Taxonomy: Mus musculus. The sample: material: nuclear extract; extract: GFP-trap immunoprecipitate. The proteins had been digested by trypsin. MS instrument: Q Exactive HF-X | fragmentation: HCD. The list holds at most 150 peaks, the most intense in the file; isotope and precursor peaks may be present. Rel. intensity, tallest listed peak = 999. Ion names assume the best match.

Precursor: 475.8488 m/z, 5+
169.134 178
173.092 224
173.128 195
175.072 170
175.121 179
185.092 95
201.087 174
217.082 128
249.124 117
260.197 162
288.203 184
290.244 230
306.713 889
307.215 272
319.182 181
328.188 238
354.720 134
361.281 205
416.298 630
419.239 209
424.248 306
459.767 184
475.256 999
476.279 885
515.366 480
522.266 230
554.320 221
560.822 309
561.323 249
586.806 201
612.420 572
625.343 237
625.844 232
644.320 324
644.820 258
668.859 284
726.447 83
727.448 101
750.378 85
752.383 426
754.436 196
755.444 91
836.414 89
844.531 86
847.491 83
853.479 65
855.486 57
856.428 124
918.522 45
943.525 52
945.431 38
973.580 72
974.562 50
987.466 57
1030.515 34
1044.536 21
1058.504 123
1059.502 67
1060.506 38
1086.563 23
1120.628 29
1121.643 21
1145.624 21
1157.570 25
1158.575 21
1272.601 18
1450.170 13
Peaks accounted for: 424.248 = y8^2+, 459.767 = y9^2+, 847.491 = y8, 856.428 = b7, 918.522 = y9, 987.466 = b8, 1030.515 = a9, 1058.504 = b9, 1059.502 = b9 isotope, 1060.506 = b9 2nd isotope, 1157.570 = b10, 1158.575 = b10 isotope
Top hit: LNRQQTDMAVNWAGGLHHAKK
Match probability: 0.90
Alternatives: none
Elemental formula: C102H163N35O29S | Calculated monoisotopic mass: 2374.2077 Da | Matched intensity: 9% | Bonds covered: 6 of 20 | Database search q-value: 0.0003 | Taxon: Mus musculus